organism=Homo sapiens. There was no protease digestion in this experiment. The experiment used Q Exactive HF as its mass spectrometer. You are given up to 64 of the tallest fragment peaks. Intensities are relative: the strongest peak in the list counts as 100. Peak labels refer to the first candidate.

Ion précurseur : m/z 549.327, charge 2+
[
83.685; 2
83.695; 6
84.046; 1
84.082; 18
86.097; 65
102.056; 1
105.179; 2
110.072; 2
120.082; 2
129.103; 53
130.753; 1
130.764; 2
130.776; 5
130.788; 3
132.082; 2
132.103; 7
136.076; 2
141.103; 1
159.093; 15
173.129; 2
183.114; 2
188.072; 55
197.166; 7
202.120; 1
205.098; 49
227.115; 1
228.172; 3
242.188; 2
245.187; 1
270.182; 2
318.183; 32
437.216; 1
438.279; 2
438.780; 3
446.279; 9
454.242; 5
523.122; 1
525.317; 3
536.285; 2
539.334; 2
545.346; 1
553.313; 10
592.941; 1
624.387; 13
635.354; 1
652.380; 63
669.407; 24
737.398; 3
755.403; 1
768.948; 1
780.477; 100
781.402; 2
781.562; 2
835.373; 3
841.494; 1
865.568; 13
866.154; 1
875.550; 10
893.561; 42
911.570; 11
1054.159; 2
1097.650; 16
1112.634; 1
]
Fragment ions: {"84.046": "a1+", "84.082": "immonium K-NH3", "86.097": "immonium L/I", "159.093": "immonium W", "183.114": "a2+", "205.098": "y1+", "228.172": "internal VK", "242.188": "internal KL", "318.183": "y2+", "437.216": "b4-NH3+", "438.279": "b8-H2O++", "446.279": "y3+", "454.242": "b4+", "525.317": "a5+", "536.285": "b5-NH3+", "545.346": "y4+", "553.313": "b5+", "624.387": "a6+", "635.354": "b6-NH3+", "652.380": "b6+", "780.477": "b7+", "865.568": "a8+", "875.550": "b8-H2O+", "893.561": "b8+", "1097.650": "precursor+"}
Best candidate: (pyro)-QVSRVVKLW
Confidence: 99%
Modifications: cyclisation to pyroglutamate on the N-terminus
Elemental formula: C52H84N14O12
Theoretical neutral mass: 1096.6393 Da
Backbone bonds with an ion: 5 of 8
Neutral mass: 1096.639 Da